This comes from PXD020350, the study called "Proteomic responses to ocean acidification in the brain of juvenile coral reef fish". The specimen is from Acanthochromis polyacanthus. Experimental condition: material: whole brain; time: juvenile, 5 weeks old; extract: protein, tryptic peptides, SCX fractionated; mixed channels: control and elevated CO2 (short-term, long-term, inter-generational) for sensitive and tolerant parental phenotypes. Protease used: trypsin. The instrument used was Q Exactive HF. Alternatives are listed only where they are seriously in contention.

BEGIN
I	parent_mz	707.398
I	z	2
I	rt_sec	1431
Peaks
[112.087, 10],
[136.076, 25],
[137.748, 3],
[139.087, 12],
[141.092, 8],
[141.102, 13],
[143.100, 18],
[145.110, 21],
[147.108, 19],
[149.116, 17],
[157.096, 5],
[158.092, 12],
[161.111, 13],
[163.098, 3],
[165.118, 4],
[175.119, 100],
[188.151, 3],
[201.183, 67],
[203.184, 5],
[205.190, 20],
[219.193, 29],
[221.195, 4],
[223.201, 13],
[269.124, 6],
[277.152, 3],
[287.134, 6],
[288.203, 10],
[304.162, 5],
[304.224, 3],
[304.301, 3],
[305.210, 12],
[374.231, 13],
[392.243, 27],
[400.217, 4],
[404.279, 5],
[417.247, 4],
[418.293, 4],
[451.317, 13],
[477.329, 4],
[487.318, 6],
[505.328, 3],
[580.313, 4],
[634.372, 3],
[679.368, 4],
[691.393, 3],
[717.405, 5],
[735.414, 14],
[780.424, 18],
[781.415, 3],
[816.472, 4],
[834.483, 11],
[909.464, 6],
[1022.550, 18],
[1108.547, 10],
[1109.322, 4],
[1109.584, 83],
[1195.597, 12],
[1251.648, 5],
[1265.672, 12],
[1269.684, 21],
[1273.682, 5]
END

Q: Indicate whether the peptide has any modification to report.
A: Yes, record an iTRAQ 8-plex tag on the N-terminus.

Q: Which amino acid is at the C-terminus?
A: Arginine, written R.

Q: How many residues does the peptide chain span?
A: Residues: 9.

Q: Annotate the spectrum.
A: {"y1+": 175.119, "y2+": 304.162, "y3+": 417.247, "y4+": 580.313, "y5+": 679.368, "y6+": 780.424, "y7+": 909.464, "y8+": 1022.550, "b1+": 392.243, "b2+": 505.328, "b3+": 634.372, "b4+": 735.414, "b5+": 834.483, "y1-NH3+": 158.092, "y2-NH3+": 287.134, "y3-NH3+": 400.217, "b2-H2O+": 487.318, "b4-H2O+": 717.405, "b5-H2O+": 816.472, "a2+": 477.329, "immonium R-NH3": 112.087, "immonium Y": 136.076, "intact tag": 305.210}

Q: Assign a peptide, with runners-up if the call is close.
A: [iTRAQ8plex]-SLETVYLER - 99%

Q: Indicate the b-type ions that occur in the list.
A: b1, b2, b3, b4 and b5.

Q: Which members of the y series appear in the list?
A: y1, y2, y3, y4, y5, y6, y7 and y8.

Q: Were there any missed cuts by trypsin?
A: The peptide contains none.

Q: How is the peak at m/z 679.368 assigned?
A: m/z 679.368 represents y5+, namely the last 5 residues (VYLER), charge 1+.